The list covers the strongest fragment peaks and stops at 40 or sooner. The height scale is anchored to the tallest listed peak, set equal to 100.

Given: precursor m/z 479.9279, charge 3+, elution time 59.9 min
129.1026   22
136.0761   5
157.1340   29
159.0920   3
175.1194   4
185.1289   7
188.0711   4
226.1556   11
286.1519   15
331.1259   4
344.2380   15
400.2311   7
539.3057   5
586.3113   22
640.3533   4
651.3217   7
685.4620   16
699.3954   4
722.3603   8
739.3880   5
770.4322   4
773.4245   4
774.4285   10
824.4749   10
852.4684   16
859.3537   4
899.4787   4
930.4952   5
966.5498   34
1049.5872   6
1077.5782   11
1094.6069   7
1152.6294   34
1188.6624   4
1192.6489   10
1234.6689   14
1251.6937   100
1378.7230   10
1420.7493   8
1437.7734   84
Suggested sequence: REPREALPQRW
Estimated probability: 0.99
Mods: none; Theoretical neutral mass: 1436.7637 Da; Error: -1.3 ppm; Matched intensity: 41%; Bonds covered: 6 of 10; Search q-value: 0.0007; Source protein: Junctional sarcoplasmic reticulum protein 1 (JSRP1, Q96MG2); Observed mass: 1436.762 Da
Assigned peaks:
129.1026   22 <?>
136.0761   5 <?>
157.1340   29 <?>
159.0920   3 <immonium W>
175.1194   4 <?>
185.1289   7 <?>
188.0711   4 <?>
226.1556   11 <?>
286.1519   15 <b2>
331.1259   4 <?>
344.2380   15 <?>
400.2311   7 <?>
539.3057   5 <b4>
586.3113   22 <y4>
640.3533   4 <?>
651.3217   7 <b5-NH3>
685.4620   16 <?>
699.3954   4 <y5>
722.3603   8 <b6-NH3>
739.3880   5 <b6>
770.4322   4 <y6>
773.4245   4 <?>
774.4285   10 <?>
824.4749   10 <a7>
852.4684   16 <b7>
859.3537   4 <?>
899.4787   4 <y7>
930.4952   5 <?>
966.5498   34 <?>
1049.5872   6 <a9>
1077.5782   11 <b9>
1094.6069   7 <?>
1152.6294   34 <y9>
1188.6624   4 <?>
1192.6489   10 <?>
1234.6689   14 <?>
1251.6937   100 <?>
1378.7230   10 <?>
1420.7493   8 <?>
1437.7734   84 <prec>

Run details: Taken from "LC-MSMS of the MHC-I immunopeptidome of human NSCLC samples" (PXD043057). Derived from Homo sapiens. Conditions of this sample: material: lung tumor tissue; clinical group: non-small cell lung carcinoma; extract: MHC class I immunoprecipitation (W6/32), eluted peptides. The peptides were measured without protease digestion. The instrument used was orbitrap.